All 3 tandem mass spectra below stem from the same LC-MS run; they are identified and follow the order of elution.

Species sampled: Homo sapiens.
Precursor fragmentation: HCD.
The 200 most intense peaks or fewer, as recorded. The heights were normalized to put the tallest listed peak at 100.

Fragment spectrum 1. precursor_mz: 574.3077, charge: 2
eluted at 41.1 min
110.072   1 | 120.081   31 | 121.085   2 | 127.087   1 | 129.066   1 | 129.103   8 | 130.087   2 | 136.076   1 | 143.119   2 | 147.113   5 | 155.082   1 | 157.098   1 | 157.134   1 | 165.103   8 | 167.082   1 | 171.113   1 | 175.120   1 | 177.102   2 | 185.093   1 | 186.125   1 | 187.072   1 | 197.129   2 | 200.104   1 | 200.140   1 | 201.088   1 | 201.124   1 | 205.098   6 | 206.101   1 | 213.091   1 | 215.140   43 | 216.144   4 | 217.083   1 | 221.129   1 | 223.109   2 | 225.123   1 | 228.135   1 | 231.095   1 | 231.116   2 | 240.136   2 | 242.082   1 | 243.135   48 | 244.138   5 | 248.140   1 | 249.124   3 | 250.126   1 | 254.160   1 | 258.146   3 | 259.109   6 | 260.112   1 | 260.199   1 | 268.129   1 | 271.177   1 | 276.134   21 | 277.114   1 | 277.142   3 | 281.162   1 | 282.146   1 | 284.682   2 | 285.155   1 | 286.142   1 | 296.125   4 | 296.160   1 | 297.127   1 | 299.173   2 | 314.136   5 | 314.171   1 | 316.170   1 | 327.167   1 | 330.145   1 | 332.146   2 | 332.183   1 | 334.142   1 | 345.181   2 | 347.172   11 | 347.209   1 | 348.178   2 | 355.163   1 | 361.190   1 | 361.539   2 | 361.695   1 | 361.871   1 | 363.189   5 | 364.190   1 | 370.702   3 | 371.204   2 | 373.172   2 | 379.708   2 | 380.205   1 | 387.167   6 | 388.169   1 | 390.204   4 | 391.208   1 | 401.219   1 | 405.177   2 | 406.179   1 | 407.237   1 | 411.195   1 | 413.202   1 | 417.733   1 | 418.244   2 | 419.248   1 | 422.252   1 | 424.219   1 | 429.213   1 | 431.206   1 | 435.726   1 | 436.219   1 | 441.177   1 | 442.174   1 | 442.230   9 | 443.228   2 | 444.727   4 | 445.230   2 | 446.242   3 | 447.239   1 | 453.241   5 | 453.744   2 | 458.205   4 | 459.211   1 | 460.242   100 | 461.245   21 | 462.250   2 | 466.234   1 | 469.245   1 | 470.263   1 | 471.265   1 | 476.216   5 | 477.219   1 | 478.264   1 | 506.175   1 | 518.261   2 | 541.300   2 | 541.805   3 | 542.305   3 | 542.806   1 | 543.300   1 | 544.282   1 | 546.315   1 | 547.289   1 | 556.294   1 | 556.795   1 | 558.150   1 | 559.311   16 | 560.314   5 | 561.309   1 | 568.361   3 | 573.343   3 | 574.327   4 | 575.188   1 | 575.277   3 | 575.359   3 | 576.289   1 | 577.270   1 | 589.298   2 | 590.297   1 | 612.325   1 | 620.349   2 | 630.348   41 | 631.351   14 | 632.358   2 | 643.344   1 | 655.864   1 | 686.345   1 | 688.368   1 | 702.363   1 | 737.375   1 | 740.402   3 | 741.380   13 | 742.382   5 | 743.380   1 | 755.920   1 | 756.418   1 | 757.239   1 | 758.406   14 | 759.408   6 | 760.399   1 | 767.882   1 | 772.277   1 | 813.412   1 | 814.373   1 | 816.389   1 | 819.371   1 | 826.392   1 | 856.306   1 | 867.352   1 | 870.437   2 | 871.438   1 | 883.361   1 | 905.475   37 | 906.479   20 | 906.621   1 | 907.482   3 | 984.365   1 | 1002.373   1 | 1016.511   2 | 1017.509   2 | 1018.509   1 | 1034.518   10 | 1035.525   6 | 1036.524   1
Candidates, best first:
1. IEFQAVPSEK (prob. 99%)
Molecular formula: C52H82N12O17
Calculated monoisotopic mass: 1146.5921 Da
Explained intensity: 81%
Bonds covered: 8 of 9
Protein match: Myosin light chain kinase 2, skeletal/cardiac muscle (MYLK2, Q9H1R3)
Position in protein: 228-237
Marked peaks:
mz,ion
120.081,F immonium
121.085,F immonium isotope
129.103,y1-H2O
130.087,y1-NH3
143.119,internal AV-CO
147.113,y1
157.098,internal PS-CO
167.082,internal PS-H2O
171.113,internal AV
185.093,internal PS
197.129,internal VP
200.104,internal QA
215.140,a2
216.144,a2 isotope
217.083,internal SE
225.123,b2-H2O
243.135,b2
244.138,b2 isotope
248.140,internal FQ-CO
258.146,y2-H2O
276.134,internal FQ
296.125,internal PSE-H2O
297.127,internal PSE-H2O isotope
299.173,internal QAV
314.136,internal PSE
345.181,y3-H2O
347.172,internal FQA
348.178,internal FQA isotope
363.189,y3
364.190,y3 isotope
370.702,y7-H2O 2+
371.204,y7-H2O 2+ isotope
379.708,y7 2+
387.167,internal EFQ-H2O
388.169,internal EFQ-H2O isotope
390.204,b3
391.208,b3 isotope
405.177,internal EFQ
406.179,internal EFQ isotope
413.202,internal VPSE
442.230,y4-H2O
444.727,y8-NH3 2+
445.230,y8-NH3 2+ isotope
446.242,internal FQAV
453.241,y8 2+
453.744,y8 2+ isotope
460.242,y4
461.245,y4 isotope
462.250,y4 2nd isotope
476.216,internal EFQA
477.219,internal EFQA isotope
518.261,b4
541.300,y5-H2O
559.311,y5
560.314,y5 isotope
561.309,a5
589.298,b5
590.297,b5 isotope
630.348,y6
631.351,y6 isotope
632.358,y6 2nd isotope
688.368,b6
740.402,y7-H2O
741.380,y7-NH3
742.382,y7-NH3 isotope
743.380,y7-NH3 2nd isotope
758.406,y7
759.408,y7 isotope
905.475,y8
906.479,y8 isotope
907.482,y8 2nd isotope
1016.511,y9-H2O
1017.509,y9-H2O isotope
1018.509,y9-H2O 2nd isotope
1034.518,y9
1035.525,y9 isotope
1036.524,y9 2nd isotope

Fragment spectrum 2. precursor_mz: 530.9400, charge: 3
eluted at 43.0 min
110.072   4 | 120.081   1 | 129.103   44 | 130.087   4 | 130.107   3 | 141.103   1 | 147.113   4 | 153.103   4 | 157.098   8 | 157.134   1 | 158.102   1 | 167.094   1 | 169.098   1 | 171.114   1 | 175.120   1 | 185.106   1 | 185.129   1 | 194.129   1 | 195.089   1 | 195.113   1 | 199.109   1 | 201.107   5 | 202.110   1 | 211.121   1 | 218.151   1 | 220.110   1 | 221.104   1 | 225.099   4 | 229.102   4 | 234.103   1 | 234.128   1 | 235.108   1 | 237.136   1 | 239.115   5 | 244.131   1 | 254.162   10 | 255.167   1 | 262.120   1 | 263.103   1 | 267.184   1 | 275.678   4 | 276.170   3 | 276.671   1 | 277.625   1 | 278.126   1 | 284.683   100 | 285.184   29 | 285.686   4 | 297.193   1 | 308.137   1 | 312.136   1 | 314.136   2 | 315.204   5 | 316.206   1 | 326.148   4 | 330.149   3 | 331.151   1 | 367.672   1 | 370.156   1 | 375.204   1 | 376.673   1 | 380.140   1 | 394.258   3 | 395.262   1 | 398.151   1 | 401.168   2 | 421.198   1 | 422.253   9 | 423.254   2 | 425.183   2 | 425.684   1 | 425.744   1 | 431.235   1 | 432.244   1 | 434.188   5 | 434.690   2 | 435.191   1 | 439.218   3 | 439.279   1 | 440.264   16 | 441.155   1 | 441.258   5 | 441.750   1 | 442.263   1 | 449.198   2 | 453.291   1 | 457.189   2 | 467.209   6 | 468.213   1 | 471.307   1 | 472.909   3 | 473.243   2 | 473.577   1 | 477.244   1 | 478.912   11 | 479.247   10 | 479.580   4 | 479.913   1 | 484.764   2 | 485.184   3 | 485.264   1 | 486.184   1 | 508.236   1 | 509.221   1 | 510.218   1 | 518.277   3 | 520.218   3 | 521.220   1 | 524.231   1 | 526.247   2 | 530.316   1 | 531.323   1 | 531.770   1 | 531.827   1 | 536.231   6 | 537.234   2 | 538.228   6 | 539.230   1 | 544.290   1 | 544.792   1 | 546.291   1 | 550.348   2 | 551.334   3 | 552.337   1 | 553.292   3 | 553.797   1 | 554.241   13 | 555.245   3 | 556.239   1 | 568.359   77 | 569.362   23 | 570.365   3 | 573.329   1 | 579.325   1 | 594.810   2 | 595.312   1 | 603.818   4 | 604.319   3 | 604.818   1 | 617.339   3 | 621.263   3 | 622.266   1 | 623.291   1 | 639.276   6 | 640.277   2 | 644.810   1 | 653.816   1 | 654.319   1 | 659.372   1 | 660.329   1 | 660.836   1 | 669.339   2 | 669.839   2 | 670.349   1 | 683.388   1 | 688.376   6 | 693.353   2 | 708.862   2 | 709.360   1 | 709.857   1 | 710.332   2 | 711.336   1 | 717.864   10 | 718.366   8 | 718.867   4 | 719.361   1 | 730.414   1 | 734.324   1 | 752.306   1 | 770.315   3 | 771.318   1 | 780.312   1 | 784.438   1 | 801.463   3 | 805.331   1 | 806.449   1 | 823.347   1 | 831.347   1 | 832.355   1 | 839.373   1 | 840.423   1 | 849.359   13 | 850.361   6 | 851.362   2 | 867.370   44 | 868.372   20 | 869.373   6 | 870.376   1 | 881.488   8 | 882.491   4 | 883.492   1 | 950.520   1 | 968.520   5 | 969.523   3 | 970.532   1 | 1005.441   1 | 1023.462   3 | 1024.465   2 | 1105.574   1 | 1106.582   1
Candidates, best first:
1. GVPMTHSPTDPRPAK (prob. 90%)
Molecular formula: C68H111N21O21S
Calculated monoisotopic mass: 1589.7984 Da
Explained intensity: 67%
Bonds covered: 13 of 14
Protein match: Myosin light chain kinase 2, skeletal/cardiac muscle (MYLK2, Q9H1R3)
Position in protein: 178-192
Marked peaks:
mz,ion
110.072,H immonium
129.103,a2
130.087,y1-NH3
130.107,a2 isotope
141.103,internal PA-CO
147.113,y1
157.098,b2
158.102,b2 isotope
169.098,internal PA
171.114,internal PT-CO
199.109,internal PT
201.107,internal PM-CO
202.110,internal PM-CO isotope
211.121,internal TH-CO
218.151,y2
221.104,internal TH-H2O
225.099,internal HS
229.102,internal PM
239.115,internal TH
254.162,internal PR
255.167,internal PR isotope
276.170,y5-NH3 2+
276.671,y5-NH3 2+ isotope
284.683,y5 2+
285.184,y5 2+ isotope
285.686,y5 2+ 2nd isotope
297.193,y3-H2O
308.137,internal THS-H2O
312.136,internal PMT-H2O
314.136,internal PTD
315.204,y3
316.206,y3 isotope
326.148,internal THS
330.149,internal PMT
331.151,internal PMT isotope
370.156,internal MTH
401.168,internal SPTD
422.253,internal PRPA
423.254,internal PRPA isotope
457.189,internal MTHS
467.209,internal PMTH
468.213,internal PMTH isotope
471.307,y4
478.912,y13 3+
479.247,y13 3+ isotope
479.580,y13 3+ 2nd isotope
479.913,y13 3+ 3rd isotope
484.764,y9 2+
485.264,y9 2+ isotope
544.290,y10-H2O 2+
544.792,y10-H2O 2+ isotope
551.334,y5-NH3
552.337,y5-NH3 isotope
553.292,y10 2+
553.797,y10 2+ isotope
554.241,internal PMTHS
555.245,internal PMTHS isotope
568.359,y5
569.362,y5 isotope
570.365,y5 2nd isotope
594.810,y11-H2O 2+
595.312,y11-H2O 2+ isotope
603.818,y11 2+
604.319,y11 2+ isotope
604.818,y11 2+ 2nd isotope
660.329,y12-H2O 2+
660.836,y12-H2O 2+ isotope
669.339,y12 2+
669.839,y12 2+ isotope
683.388,y6
708.862,y13-H2O 2+
709.360,y13-H2O 2+ isotope
709.857,y13-H2O 2+ 2nd isotope
710.332,b7
711.336,b7 isotope
717.864,y13 2+
718.366,y13 2+ isotope
718.867,y13 2+ 2nd isotope
784.438,y7
881.488,y8
882.491,y8 isotope
883.492,y8 2nd isotope
968.520,y9
969.523,y9 isotope
970.532,y9 2nd isotope
1023.462,b10
1024.465,b10 isotope
1105.574,y10
1106.582,y10 isotope

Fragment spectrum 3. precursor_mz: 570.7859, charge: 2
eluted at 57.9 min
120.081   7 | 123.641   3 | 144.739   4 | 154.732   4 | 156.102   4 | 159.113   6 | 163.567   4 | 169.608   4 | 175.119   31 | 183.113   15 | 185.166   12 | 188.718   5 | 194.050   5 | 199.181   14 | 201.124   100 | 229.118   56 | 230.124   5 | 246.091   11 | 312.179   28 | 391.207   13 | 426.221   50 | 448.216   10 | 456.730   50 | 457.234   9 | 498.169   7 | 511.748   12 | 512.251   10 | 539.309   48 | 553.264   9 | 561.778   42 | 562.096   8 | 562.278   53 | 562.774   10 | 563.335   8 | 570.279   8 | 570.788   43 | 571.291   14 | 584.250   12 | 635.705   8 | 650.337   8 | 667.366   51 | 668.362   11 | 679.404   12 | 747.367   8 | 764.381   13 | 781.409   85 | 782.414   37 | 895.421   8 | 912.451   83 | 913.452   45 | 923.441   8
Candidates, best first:
1. EVMNQLNHR (prob. 99%)
Molecular formula: C46H77N17O15S
Calculated monoisotopic mass: 1139.5506 Da
Explained intensity: 82%
Bonds covered: 7 of 8
Protein match: Myosin light chain kinase 2, skeletal/cardiac muscle (MYLK2, Q9H1R3)
Position in protein: 332-340
Marked peaks:
mz,ion
175.119,y1
201.124,a2
229.118,b2
230.124,b2 isotope
246.091,internal MN
312.179,y2
391.207,y6 2+
426.221,y3
448.216,y7-NH3 2+
456.730,y7 2+
457.234,y7 2+ isotope
539.309,y4
561.778,precursor-H2O 2+
562.278,precursor-NH3 2+
562.774,precursor-NH3 2+ isotope
570.788,precursor 2+
571.291,precursor 2+ isotope
584.250,b5-H2O
650.337,y5-NH3
667.366,y5
764.381,y6-NH3
781.409,y6
782.414,y6 isotope
895.421,y7-NH3
912.451,y7
913.452,y7 isotope